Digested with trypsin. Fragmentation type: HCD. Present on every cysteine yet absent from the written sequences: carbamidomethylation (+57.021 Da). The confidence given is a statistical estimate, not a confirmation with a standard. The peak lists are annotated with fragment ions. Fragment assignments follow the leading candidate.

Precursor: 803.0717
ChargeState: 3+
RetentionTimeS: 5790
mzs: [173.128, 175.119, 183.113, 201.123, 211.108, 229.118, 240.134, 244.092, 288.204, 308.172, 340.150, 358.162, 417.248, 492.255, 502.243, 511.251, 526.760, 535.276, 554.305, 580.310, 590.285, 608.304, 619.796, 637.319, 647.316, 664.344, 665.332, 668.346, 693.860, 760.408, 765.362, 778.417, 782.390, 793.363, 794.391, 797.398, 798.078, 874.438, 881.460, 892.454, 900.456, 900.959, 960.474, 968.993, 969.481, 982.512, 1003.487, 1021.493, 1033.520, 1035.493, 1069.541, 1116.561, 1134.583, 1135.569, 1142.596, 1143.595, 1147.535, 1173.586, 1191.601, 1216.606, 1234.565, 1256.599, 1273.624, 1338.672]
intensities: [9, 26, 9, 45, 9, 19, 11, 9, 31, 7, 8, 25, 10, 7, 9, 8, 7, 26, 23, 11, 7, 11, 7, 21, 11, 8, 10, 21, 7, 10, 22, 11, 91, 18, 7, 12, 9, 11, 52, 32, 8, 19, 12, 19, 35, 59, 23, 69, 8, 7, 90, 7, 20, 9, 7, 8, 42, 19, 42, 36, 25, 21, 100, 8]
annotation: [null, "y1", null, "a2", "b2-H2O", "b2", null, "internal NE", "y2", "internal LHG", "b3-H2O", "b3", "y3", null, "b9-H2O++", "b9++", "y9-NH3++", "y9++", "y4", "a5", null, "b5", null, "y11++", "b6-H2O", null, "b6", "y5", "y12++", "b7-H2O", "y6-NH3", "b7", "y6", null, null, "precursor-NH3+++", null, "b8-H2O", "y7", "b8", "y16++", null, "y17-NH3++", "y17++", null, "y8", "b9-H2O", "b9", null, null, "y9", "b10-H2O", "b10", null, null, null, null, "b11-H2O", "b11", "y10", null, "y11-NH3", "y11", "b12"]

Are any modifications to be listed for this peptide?
No reportable modification.

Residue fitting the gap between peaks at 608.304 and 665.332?
The interval measures 57.028 and matches glycine (G), residue mass 57.021.

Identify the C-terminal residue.
Residue: arginine (R).

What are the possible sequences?
1. EVELHGINEIGFSTVNNHEIR (secure)

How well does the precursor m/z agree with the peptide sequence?
Referenced to the computed m/z of 803.0715, the error is +0.2 ppm.

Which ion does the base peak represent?
m/z 1273.624 corresponds to y11, i.e. the last 11 residues (GFSTVNNHEIR), charge 1+.